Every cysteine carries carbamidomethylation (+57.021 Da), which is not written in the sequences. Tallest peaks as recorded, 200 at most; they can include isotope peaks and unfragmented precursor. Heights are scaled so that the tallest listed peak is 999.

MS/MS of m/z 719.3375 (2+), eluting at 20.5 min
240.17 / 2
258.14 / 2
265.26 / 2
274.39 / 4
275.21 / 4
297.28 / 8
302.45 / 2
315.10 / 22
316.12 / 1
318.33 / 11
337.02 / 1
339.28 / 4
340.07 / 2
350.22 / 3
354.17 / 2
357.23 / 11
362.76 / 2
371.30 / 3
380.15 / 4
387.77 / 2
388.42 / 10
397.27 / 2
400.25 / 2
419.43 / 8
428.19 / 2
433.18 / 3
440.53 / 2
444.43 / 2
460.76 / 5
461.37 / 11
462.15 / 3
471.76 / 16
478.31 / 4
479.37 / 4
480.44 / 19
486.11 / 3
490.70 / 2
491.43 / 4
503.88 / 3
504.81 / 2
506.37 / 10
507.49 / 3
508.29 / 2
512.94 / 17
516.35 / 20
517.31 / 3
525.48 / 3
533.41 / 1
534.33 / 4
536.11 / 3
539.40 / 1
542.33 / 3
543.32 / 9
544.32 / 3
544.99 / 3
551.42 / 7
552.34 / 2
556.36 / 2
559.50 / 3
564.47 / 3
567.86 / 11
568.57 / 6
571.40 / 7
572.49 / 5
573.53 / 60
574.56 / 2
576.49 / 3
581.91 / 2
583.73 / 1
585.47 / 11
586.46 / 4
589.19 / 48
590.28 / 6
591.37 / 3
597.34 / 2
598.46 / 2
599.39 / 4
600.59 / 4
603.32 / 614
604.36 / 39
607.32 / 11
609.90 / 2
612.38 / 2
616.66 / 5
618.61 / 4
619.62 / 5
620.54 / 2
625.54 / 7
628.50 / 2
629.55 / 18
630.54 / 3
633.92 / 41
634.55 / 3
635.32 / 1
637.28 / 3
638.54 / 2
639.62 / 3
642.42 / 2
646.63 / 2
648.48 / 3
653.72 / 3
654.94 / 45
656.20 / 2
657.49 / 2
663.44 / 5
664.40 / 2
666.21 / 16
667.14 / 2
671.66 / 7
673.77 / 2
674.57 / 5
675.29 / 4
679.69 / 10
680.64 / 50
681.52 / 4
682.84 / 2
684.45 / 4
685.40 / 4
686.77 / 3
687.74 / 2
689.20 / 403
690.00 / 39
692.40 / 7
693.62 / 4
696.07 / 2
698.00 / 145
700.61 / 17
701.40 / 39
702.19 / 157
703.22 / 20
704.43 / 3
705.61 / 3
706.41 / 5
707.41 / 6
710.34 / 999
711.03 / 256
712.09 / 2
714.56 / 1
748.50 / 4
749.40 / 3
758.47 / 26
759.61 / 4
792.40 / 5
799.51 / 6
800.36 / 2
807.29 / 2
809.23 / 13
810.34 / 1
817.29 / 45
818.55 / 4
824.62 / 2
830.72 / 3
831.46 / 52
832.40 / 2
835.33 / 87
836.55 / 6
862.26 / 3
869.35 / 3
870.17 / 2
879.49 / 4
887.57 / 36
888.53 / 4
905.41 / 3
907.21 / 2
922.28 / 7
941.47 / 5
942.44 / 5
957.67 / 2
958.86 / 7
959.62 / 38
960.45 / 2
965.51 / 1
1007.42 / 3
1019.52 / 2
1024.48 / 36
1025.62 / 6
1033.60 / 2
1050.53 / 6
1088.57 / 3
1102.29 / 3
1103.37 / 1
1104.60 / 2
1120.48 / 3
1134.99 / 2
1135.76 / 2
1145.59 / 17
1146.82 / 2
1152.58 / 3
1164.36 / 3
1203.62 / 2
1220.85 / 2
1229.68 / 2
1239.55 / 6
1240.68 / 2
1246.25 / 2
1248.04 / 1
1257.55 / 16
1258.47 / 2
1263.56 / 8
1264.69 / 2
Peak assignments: y10^2 at 573.53, b5-18 at 589.19, b5-18 iso1 at 590.28, y5 at 603.32, y5 iso1 at 604.36, y11^2 at 654.94, y6-17 at 701.40, b6-18 at 702.19, b6-18 iso1 at 703.22, precursor-18^2 at 710.34, b7-18 at 817.29, y7 at 831.46, y7 iso1 at 832.40, b7 at 835.33, y8 at 959.62, y8 iso1 at 960.45
Rank 1: EYGEQIDPSTHR[Label:13C(6)] (prob. 99%)
Monoisotopic mass: 1436.6628 Da
Mass error: -1.6 ppm
Cleavages seen: 5 of 11
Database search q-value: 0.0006
Protein: Protein canopy homolog 2 (Cnpy2, Q9QXT0)
Residues: 91-102
Observed mass: 1436.660 Da

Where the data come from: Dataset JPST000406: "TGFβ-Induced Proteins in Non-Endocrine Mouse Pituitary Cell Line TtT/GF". Organism(s): Mus musculus. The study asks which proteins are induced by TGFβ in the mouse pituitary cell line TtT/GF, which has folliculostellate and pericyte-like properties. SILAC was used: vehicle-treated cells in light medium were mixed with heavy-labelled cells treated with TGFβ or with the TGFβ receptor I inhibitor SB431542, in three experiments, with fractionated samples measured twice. Recorded for this sample: strain: TtT/GF; material: cultured cells; silac mix: vehicle (light) and SB431542 TGFβ receptor I inhibitor (heavy); fraction: fraction 3. Peptides were produced with trypsin as the protease. Which instrument? LTQ Orbitrap. Fragment m/z values are accurate only to about 0.5.